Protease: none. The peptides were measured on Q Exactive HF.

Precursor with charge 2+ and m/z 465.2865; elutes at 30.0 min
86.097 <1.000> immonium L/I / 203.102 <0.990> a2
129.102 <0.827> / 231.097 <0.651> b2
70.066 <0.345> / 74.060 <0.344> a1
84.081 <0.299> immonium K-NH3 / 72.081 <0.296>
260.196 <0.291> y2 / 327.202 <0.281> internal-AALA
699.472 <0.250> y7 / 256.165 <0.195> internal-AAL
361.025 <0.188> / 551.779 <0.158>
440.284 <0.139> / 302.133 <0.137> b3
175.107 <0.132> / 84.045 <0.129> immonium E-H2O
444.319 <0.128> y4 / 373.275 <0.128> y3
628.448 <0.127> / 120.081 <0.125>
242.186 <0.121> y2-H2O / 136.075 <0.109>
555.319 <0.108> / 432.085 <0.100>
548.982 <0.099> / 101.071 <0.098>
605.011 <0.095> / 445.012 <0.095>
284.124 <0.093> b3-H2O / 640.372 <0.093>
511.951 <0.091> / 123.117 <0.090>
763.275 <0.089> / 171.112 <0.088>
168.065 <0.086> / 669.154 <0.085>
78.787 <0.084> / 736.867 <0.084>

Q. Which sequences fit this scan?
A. TEAALALKL
Confidence: near certain

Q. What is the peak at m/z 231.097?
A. That's b2 at m/z 231.097, in other words the first 2 residues (TE), charge 1+.